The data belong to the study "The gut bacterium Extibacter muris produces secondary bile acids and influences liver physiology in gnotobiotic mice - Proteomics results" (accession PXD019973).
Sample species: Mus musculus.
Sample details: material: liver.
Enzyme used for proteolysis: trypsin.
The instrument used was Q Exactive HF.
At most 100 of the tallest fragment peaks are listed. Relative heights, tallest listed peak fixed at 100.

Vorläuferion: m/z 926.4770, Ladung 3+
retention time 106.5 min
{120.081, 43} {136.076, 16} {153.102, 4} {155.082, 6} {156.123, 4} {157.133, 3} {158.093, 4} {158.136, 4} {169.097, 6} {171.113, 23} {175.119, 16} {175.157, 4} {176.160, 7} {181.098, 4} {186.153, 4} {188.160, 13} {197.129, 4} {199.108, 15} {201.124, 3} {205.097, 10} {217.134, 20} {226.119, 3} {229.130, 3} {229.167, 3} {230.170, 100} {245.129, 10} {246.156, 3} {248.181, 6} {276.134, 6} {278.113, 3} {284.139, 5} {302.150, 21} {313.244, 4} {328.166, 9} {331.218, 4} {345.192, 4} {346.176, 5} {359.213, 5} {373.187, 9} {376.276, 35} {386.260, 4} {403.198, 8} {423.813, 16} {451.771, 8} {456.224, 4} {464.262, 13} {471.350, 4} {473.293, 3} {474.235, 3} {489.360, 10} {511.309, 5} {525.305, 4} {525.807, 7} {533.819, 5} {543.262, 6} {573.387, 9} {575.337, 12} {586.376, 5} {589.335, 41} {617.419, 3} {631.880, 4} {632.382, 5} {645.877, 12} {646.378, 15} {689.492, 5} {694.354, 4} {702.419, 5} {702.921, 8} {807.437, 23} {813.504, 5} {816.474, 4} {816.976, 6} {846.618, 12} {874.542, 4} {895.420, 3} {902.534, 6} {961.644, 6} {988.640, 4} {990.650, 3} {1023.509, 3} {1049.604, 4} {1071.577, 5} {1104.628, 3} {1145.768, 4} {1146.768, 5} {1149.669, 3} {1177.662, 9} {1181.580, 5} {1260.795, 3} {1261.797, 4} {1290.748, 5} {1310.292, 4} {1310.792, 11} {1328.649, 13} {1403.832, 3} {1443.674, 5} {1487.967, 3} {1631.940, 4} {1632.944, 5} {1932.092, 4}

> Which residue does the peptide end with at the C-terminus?
Arginine, symbol R.

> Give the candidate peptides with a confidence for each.
TPFGAYGGLLK[TMT6plex]DFSATDLTEFAAR
How sure: 0.90

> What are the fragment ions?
{"whole tag": 230.17, "imm F": 120.08, "a2": 171.11, "y7": 807.44, "PFG internal": 302.15, "imm Y": 136.08, "y1": 175.12, "b2": 199.11, "y4": 464.26, "y12": 1328.65, "PFGA internal": 373.19, "b3-H2O": 328.17, "b4": 403.20, "FGA internal": 276.13, "b3": 346.18, "y13": 1443.67, "y11": 1181.58, "LK[TMT6plex]D internal": 586.38, "b2-H2O": 181.10, "y1-NH3": 158.09, "b5-H2O": 456.22, "y6": 694.35, "y9": 1023.51, "y2-NH3": 229.13, "b5": 474.24, "YGG internal": 278.11, "y2": 246.16}

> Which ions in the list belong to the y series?
y1, y2, y4, y6, y7, y9, y11, y12 and y13.

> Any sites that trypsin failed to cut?
1 missed, following K11.

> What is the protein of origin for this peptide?
3-ketoacyl-CoA thiolase, mitochondrial (Acaa2, Q8BWT1), residues 15 to 38.